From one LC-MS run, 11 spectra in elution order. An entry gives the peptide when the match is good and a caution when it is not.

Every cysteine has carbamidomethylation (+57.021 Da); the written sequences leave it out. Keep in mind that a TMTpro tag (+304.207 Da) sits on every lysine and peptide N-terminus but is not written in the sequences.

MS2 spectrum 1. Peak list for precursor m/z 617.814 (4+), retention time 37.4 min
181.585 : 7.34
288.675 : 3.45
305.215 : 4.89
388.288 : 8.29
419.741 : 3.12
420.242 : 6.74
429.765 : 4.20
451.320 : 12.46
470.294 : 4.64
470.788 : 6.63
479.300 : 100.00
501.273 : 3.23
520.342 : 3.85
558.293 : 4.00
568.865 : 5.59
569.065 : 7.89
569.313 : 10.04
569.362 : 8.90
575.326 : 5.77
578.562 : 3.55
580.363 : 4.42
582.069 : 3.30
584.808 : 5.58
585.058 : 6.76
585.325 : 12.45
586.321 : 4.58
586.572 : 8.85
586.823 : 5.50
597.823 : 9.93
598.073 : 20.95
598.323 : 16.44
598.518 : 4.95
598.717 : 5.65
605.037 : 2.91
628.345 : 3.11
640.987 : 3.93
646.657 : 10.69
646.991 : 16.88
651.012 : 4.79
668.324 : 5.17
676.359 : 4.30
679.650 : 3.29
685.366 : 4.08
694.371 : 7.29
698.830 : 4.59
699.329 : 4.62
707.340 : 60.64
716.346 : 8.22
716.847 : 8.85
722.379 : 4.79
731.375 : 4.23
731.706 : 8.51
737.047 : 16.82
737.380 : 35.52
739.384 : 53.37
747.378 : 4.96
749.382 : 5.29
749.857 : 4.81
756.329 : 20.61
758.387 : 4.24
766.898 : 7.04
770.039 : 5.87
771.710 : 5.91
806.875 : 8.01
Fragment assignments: [(451.32, "y1"), (429.77, "y4²⁺"), (479.30, "y5²⁺"), (420.24, "b1"), (288.68, "b2²⁺"), (419.74, "b4²⁺"), (501.27, "b5²⁺"), (558.29, "b6²⁺"), (756.33, "b9²⁺"), (470.79, "y5-NH3²⁺"), (585.33, "y7-NH3²⁺"), (628.35, "y8-H3PO4²⁺"), (668.32, "y8-H2O²⁺"), (685.37, "y9-H3PO4²⁺"), (766.90, "y10-H3PO4²⁺"), (806.88, "y10-H2O²⁺"), (722.38, "b3-NH3"), (707.34, "b9-H3PO4²⁺"), (305.22, "whole tag")]
Assignment: DRYVYNS[+79.9663]NDVHNRK
Certainty: 99%
Other contenders: -
Theoretical neutral mass: 2467.2255 Da
Taxon: Plasmodium falciparum
Neutral mass: 2467.227 Da

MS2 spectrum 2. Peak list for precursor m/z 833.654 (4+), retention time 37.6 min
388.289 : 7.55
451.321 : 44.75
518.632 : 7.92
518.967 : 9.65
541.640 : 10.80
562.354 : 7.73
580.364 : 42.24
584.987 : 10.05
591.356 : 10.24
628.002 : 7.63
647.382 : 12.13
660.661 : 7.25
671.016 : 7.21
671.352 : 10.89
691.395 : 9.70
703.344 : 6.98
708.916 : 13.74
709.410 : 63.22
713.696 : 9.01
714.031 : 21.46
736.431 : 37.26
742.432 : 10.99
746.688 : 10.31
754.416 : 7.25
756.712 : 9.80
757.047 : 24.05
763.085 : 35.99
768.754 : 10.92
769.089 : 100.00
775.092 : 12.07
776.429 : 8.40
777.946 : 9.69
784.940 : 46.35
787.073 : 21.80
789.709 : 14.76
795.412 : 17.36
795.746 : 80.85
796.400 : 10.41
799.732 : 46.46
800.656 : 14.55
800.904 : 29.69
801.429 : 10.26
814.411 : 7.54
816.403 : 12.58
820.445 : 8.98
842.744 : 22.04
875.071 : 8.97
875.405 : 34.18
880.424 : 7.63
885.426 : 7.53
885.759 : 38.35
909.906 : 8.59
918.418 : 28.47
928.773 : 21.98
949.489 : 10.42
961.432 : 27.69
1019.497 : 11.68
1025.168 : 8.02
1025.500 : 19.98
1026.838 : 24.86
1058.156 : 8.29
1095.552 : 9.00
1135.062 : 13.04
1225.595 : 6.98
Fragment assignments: [(451.32, "y1"), (580.36, "y2"), (709.41, "y3"), (1095.55, "y6"), (708.92, "b7²⁺"), (518.63, "b8³⁺"), (703.34, "b12³⁺"), (875.07, "b16³⁺"), (562.35, "y2-H2O"), (691.40, "y3-H2O"), (820.45, "y4-H2O"), (949.49, "y5-NH3"), (647.38, "a3"), (518.97, "b8³⁺ isotope")]
Assignment: NQQATHKHS[+79.9663]EEEEEQEEEK
Certainty: 80%
Other contenders: NQQAT[+79.9663]HKHSEEEEEQEEEK (confidence 10%)
Taxon: Plasmodium falciparum
Neutral mass: 3330.587 Da

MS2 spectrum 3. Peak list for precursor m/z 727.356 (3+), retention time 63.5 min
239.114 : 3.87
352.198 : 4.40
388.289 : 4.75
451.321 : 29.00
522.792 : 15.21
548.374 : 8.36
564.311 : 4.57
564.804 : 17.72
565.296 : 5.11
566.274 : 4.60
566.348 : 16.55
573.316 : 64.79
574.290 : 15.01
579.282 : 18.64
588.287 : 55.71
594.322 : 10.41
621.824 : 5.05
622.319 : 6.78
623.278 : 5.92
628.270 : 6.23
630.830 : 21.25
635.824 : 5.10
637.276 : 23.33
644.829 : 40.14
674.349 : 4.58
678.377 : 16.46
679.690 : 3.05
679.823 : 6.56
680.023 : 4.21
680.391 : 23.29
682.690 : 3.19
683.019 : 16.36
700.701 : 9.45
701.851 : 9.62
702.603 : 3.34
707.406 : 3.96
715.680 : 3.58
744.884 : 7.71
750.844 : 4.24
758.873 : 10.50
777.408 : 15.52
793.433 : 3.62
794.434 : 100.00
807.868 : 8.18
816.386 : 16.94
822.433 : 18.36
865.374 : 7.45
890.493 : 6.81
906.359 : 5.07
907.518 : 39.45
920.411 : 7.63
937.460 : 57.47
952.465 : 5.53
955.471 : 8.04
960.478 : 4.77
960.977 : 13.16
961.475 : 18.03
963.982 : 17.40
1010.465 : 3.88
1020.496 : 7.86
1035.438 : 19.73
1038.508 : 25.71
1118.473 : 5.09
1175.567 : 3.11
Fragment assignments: [(451.32, "y1"), (566.35, "y2"), (680.39, "y3"), (794.43, "y4"), (907.52, "y5"), (522.79, "y6²⁺"), (573.32, "y7²⁺"), (630.83, "y8²⁺"), (744.88, "y10²⁺"), (920.41, "b5"), (1035.44, "b6"), (637.28, "b8²⁺"), (750.84, "b10²⁺"), (807.87, "b11²⁺"), (865.37, "b12²⁺"), (777.41, "y4-NH3"), (890.49, "y5-NH3"), (564.31, "y7-H2O²⁺"), (564.80, "y7-NH3²⁺"), (621.82, "y8-H2O²⁺"), (622.32, "y8-NH3²⁺"), (679.82, "y9-NH3²⁺"), (594.32, "b3-H3PO4"), (707.41, "b4-H3PO4"), (822.43, "b5-H3PO4"), (937.46, "b6-H3PO4"), (1038.51, "b7-H3PO4"), (1118.47, "b7-H2O"), (1175.57, "b8-H3PO4"), (588.29, "b8-H3PO4²⁺"), (628.27, "b8-H2O²⁺"), (644.83, "b9-H3PO4²⁺"), (701.85, "b10-H3PO4²⁺"), (758.87, "b11-H3PO4²⁺"), (816.39, "b12-H3PO4²⁺"), (239.11, "internal TH"), (352.20, "internal THI")]
Assignment: GYS[+79.9663]LDDTHINNDK
Certainty: 99%
Other contenders: -
Theoretical neutral mass: 2179.0444 Da
Taxon: Plasmodium falciparum
Neutral mass: 2179.046 Da

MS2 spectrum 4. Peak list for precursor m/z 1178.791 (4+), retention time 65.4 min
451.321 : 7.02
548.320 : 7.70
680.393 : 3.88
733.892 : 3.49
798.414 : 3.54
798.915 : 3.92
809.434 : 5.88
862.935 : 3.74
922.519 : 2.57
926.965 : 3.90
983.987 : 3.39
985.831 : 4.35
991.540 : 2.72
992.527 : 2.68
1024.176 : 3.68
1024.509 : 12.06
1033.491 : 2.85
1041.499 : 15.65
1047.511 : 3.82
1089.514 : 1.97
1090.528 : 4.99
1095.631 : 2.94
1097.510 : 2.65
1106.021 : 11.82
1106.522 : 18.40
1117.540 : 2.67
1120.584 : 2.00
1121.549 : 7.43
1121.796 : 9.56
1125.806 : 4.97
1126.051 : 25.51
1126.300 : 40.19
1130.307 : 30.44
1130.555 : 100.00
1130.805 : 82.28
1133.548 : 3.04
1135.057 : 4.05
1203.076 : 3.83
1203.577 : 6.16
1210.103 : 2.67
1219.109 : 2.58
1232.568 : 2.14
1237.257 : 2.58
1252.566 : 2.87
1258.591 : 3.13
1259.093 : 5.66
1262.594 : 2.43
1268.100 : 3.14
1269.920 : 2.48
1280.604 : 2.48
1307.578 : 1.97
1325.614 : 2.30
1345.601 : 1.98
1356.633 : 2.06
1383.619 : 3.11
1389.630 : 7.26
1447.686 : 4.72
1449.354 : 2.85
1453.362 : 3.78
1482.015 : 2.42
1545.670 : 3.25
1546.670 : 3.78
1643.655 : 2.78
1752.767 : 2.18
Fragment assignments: [(451.32, "y1"), (680.39, "y3"), (809.43, "y4"), (922.52, "y5"), (1089.51, "y6"), (1643.66, "y10"), (1095.63, "b4"), (548.32, "b4²⁺"), (733.89, "b7²⁺"), (798.41, "b8²⁺"), (862.94, "b9²⁺"), (926.97, "b10²⁺"), (983.99, "b11²⁺"), (1041.50, "b12²⁺"), (1106.02, "b13²⁺"), (985.83, "b17³⁺"), (991.54, "y6-H3PO4"), (1120.58, "y7-H3PO4"), (1545.67, "y10-H3PO4"), (1307.58, "y16-NH3²⁺"), (1097.51, "b13-NH3²⁺"), (798.92, "b8²⁺ isotope"), (1106.52, "b13²⁺ isotope"), (1546.67, "y10-H3PO4 isotope")]
Assignment: EKNDQNEEEQNDEPTNKNS[+79.9663]EEES[+79.9663]IENDK
Certainty: 95%
Other contenders: -
Theoretical neutral mass: 4711.1441 Da
Taxon: Plasmodium falciparum
Neutral mass: 4711.135 Da

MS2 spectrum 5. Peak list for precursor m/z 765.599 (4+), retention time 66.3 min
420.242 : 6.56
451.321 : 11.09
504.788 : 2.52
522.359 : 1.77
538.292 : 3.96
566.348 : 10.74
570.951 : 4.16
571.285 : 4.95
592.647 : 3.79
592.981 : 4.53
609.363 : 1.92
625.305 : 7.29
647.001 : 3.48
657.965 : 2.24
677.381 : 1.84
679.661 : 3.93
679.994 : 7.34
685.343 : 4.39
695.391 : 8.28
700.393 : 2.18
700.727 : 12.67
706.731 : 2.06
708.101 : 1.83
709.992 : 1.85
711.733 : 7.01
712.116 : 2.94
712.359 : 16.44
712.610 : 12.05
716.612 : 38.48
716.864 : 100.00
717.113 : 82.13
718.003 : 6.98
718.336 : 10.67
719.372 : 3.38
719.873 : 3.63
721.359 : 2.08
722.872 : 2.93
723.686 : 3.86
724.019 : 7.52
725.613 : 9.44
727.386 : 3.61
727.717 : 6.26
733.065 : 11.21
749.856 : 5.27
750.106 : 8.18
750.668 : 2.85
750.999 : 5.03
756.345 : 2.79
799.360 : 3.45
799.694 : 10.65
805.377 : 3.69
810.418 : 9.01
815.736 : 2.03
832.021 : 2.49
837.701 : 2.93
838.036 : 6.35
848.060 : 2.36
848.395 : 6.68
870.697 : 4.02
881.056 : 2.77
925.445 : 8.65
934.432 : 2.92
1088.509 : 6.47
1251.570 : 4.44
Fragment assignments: [(451.32, "y1"), (566.35, "y2"), (695.39, "y3"), (810.42, "y4"), (925.45, "y5"), (1088.51, "y6"), (1251.57, "y7"), (420.24, "b1"), (657.97, "b10³⁺"), (750.67, "b12³⁺"), (832.02, "b14³⁺"), (677.38, "y3-H2O"), (722.87, "b7-H3PO4²⁺"), (751.00, "b12³⁺ isotope")]
Assignment: DIS[+79.9663]NS[+79.9663]KEHEYYDDEDK
Certainty: 90%
Other contenders: -
Theoretical neutral mass: 3058.3668 Da
Taxon: Plasmodium falciparum
Neutral mass: 3058.367 Da

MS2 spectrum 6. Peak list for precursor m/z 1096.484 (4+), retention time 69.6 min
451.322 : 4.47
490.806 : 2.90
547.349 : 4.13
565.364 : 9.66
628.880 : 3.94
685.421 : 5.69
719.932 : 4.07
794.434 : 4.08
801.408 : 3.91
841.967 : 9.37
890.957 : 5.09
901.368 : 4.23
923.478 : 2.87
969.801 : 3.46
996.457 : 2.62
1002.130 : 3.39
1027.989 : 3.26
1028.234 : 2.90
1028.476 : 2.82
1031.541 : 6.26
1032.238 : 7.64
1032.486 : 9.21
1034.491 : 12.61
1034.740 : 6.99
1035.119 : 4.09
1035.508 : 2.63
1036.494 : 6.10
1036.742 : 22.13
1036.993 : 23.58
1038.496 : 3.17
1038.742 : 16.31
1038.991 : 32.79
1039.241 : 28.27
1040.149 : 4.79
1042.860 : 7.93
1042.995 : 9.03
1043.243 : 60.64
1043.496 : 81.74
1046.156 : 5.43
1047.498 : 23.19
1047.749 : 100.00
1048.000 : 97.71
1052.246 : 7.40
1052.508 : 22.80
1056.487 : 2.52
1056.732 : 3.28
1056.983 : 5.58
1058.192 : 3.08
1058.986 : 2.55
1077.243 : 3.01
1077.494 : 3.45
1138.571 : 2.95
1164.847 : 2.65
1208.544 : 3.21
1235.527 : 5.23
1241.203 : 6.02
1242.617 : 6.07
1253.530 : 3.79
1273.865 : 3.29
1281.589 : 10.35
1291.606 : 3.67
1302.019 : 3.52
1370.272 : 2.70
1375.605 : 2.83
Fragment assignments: [(451.32, "y1"), (565.36, "y2"), (794.43, "y4"), (923.48, "y5"), (1281.59, "y8"), (901.37, "y12²⁺"), (1302.02, "y19²⁺"), (490.81, "b3²⁺"), (547.35, "b4²⁺"), (628.88, "b5²⁺"), (685.42, "b6²⁺"), (890.96, "b9²⁺"), (1291.61, "b16²⁺"), (719.93, "b7-H3PO4²⁺"), (841.97, "b9-H3PO4²⁺"), (1242.62, "b16-H3PO4²⁺")]
Assignment: KNEIYLS[+79.9663]EDNHTNYGDHTS[+79.9663]DNDEENDNK
Certainty: 65%
Other contenders: KNEIYLS[+79.9663]EDNHTNYGDHT[+79.9663]SDNDEENDNK (confidence 35%)
Taxon: Plasmodium falciparum
Neutral mass: 4381.907 Da

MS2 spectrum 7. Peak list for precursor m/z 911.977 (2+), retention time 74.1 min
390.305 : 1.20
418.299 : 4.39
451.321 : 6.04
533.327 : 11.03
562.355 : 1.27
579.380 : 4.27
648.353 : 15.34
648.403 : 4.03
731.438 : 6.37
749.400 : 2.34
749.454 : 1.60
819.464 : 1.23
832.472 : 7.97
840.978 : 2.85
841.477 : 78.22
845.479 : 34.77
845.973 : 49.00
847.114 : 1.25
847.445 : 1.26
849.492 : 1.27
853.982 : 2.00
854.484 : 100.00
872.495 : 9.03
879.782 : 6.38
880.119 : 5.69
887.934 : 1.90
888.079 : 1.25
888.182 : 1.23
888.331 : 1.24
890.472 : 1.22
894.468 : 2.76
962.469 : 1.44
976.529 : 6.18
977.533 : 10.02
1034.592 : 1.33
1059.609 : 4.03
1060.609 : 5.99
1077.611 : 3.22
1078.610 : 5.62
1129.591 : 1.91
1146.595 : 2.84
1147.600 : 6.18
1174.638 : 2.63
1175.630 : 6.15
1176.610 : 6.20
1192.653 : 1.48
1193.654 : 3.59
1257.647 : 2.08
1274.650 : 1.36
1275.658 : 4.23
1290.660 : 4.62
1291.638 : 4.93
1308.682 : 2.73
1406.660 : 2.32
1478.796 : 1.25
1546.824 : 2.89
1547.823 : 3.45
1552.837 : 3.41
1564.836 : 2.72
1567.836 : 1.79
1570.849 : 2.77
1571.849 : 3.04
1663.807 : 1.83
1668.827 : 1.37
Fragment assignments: [(451.32, "y1"), (579.38, "y2"), (418.30, "b1"), (533.33, "b2"), (648.35, "b3"), (749.40, "b4"), (976.53, "b6"), (562.36, "y2-NH3"), (648.40, "y3-H3PO4"), (749.45, "y4-H3PO4"), (1192.65, "y8-H3PO4"), (1146.60, "b8-H3PO4"), (1274.65, "b9-H3PO4"), (390.31, "a1")]
Assignment: IDDTLNTS[+79.9663]QK
Certainty: 85%
Other contenders: IDDTLNT[+79.9663]SQK (confidence 5%)
Theoretical neutral mass: 1821.9371 Da
Taxon: Plasmodium falciparum
Neutral mass: 1821.939 Da

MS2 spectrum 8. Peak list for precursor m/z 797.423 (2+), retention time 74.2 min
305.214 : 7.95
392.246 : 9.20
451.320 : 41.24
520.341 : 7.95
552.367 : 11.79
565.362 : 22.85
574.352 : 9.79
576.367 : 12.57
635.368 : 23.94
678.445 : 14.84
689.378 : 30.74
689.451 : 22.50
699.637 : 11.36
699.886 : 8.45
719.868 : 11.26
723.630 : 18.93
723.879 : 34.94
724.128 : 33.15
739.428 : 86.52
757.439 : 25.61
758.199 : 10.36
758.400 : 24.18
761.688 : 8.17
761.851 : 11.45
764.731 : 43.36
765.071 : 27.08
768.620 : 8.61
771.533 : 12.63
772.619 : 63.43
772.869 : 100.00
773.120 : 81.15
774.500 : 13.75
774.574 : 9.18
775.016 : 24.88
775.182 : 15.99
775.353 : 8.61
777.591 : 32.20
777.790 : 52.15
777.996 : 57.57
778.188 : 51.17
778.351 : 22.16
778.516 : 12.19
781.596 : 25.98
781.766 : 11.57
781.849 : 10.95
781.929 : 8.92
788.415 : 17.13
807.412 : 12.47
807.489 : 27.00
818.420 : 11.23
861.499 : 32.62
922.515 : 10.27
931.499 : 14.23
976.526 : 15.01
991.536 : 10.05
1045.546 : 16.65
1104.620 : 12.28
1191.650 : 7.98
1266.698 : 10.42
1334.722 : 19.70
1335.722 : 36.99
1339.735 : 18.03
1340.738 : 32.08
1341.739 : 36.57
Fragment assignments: [(451.32, "y1"), (565.36, "y2"), (678.45, "y3"), (807.49, "y4"), (922.52, "y5"), (392.25, "b1"), (991.54, "y6-H3PO4"), (1104.62, "y7-H3PO4"), (574.35, "b3-H3PO4"), (689.38, "b4-H3PO4"), (818.42, "b5-H3PO4"), (931.50, "b6-H3PO4"), (1045.55, "b7-H3PO4"), (788.42, "p-H2O²⁺"), (305.21, "whole tag")]
Assignment: SLS[+79.9663]DEINK
Certainty: 99%
Other contenders: -
Theoretical neutral mass: 1592.8308 Da
Taxon: Plasmodium falciparum
Neutral mass: 1592.831 Da

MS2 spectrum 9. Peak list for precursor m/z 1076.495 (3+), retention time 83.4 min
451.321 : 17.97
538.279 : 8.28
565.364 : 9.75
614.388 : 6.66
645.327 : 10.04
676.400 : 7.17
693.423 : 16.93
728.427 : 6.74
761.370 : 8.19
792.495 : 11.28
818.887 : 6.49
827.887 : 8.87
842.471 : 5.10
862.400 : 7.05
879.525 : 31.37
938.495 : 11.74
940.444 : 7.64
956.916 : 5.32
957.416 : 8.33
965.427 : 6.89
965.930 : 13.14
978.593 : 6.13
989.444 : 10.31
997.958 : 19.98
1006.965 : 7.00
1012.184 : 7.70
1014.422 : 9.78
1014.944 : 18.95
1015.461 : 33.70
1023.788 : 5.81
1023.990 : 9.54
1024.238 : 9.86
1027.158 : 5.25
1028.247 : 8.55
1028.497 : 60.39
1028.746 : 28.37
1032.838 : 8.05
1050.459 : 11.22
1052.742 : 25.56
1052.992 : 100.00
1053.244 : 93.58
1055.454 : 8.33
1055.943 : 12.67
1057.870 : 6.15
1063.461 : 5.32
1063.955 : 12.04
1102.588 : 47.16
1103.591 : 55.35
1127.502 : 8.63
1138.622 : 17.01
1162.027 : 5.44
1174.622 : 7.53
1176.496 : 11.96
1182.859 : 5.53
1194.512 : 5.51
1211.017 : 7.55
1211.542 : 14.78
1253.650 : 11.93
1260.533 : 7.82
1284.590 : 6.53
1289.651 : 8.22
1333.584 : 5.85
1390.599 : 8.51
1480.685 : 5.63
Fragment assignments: [(451.32, "y1"), (614.39, "y2"), (728.43, "y3"), (842.47, "y4"), (1102.59, "y6"), (989.44, "y13²⁺"), (1063.46, "b15²⁺"), (1063.96, "b15²⁺ isotope"), (1103.59, "y6 isotope")]
Assignment: DTHDINYSY[+79.9663]TTTDDVPYNNYK
Certainty: 30%
Other contenders: DTHDINY[+79.9663]SYTTTDDVPYNNYK (confidence 30%); DTHDINYSYT[+79.9663]TTDDVPYNNYK (confidence 10%); DTHDINYS[+79.9663]YTTTDDVPYNNYK (confidence 10%); none of these (confidence 20%)
Neutral mass: 3226.463 Da

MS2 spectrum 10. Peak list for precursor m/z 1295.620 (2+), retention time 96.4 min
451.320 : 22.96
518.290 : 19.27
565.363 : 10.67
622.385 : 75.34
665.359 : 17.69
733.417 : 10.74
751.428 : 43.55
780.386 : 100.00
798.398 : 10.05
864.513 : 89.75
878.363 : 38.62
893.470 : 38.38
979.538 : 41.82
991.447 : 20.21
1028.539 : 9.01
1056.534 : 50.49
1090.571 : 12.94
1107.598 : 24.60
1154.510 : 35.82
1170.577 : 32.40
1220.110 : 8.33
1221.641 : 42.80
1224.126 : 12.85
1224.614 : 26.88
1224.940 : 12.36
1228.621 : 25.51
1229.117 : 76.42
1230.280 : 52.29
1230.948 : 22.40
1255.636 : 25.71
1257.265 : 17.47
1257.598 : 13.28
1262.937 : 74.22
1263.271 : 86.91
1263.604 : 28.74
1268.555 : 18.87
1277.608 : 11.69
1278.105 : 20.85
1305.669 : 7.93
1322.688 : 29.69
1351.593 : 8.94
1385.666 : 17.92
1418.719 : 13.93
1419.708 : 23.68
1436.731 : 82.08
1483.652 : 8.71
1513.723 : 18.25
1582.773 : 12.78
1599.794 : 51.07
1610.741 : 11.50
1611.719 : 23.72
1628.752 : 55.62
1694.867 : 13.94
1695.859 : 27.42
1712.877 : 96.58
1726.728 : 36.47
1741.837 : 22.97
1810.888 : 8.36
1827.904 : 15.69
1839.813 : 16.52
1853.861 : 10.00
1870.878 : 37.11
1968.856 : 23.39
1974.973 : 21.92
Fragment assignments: [(451.32, "y1"), (565.36, "y2"), (622.39, "y3"), (751.43, "y4"), (864.51, "y5"), (979.54, "y6"), (1107.60, "y7"), (1221.64, "y8"), (1322.69, "y9"), (1436.73, "y10"), (1599.79, "y11"), (1712.88, "y12"), (1827.90, "y13"), (1974.97, "y14"), (878.36, "b5"), (991.45, "b6"), (1154.51, "b7"), (1268.56, "b8"), (1483.65, "b10"), (1726.73, "b12"), (1839.81, "b13"), (1968.86, "b14"), (733.42, "y4-H2O"), (1090.57, "y7-NH3"), (1305.67, "y9-NH3"), (1418.72, "y10-H2O"), (1419.71, "y10-NH3"), (1582.77, "y11-NH3"), (1694.87, "y12-H2O"), (1695.86, "y12-NH3"), (1810.89, "y13-NH3"), (518.29, "b3-H3PO4"), (665.36, "b4-H3PO4"), (780.39, "b5-H3PO4"), (893.47, "b6-H3PO4"), (1056.53, "b7-H3PO4"), (1170.58, "b8-H3PO4"), (1351.59, "b9-H2O"), (1385.67, "b10-H3PO4"), (1513.72, "b11-H3PO4"), (1628.75, "b12-H3PO4"), (1741.84, "b13-H3PO4"), (1870.88, "b14-H3PO4")]
Assignment: S[+79.9663]GSFDLYNTNQDIEGNK
Certainty: 60%
Other contenders: SGS[+79.9663]FDLYNTNQDIEGNK (confidence 40%)
Taxon: Plasmodium falciparum
Neutral mass: 2589.225 Da

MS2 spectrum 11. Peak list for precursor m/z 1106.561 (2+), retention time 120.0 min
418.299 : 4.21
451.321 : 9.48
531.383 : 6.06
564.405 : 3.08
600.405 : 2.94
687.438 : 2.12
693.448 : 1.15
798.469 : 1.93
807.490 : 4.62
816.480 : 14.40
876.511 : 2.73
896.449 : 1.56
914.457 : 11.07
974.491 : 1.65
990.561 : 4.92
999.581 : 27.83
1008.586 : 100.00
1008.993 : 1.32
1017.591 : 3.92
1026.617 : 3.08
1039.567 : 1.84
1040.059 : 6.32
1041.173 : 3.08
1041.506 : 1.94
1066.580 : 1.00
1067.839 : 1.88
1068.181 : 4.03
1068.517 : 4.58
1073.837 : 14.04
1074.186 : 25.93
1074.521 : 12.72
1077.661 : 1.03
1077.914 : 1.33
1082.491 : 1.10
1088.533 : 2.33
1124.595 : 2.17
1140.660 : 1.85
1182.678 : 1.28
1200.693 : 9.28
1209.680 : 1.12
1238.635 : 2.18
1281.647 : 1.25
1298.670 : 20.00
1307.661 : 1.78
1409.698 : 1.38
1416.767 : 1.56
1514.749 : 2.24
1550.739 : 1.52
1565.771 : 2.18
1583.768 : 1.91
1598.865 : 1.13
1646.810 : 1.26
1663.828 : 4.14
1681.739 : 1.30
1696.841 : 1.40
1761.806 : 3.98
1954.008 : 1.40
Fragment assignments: [(451.32, "y1"), (564.41, "y2"), (693.45, "y3"), (807.49, "y4"), (974.49, "y5"), (1088.53, "y6"), (1298.67, "y8"), (1514.75, "y10"), (1681.74, "y11"), (418.30, "b1"), (531.38, "b2"), (914.46, "b5"), (1124.60, "b7"), (1238.64, "b8"), (1761.81, "b12"), (876.51, "y5-H3PO4"), (990.56, "y6-H3PO4"), (1200.69, "y8-H3PO4"), (1281.65, "y8-NH3"), (1409.70, "y9-H2O"), (1416.77, "y10-H3PO4"), (1583.77, "y11-H3PO4"), (1696.84, "y12-H3PO4"), (600.41, "b3-H3PO4"), (687.44, "b4-H3PO4"), (816.48, "b5-H3PO4"), (896.45, "b5-H2O"), (1026.62, "b7-H3PO4"), (1140.66, "b8-H3PO4"), (1307.66, "b9-H3PO4"), (1550.74, "b11-H3PO4"), (1663.83, "b12-H3PO4")]
Assignment: LLS[+79.9663]SEPINS[+79.9663]NEIK
Certainty: 98%
Other contenders: -
Theoretical neutral mass: 2211.1086 Da
Taxon: Plasmodium falciparum
Neutral mass: 2211.107 Da

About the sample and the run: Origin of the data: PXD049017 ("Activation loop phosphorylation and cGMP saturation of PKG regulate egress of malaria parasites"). The sample derives from Plasmodium falciparum 3D7. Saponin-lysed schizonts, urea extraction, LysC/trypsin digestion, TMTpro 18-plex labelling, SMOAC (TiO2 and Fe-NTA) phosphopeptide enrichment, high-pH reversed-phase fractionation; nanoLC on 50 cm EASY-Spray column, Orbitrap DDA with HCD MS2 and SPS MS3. The sample: strain: 3D7; material: schizonts; treatment: compound 2 for 2 h then washout for 15 min; extract: phosphopeptides (SMOAC TiO2 and Fe-NTA), high pH reversed-phase fraction; tmt mix: PKG-GFP control, pkg T695A and pkg T695E lines (rapamycin treated), 3 biological x 2 technical replicates; fraction: 4. Digest: trypsin. Instrument: Orbitrap Eclipse, CID.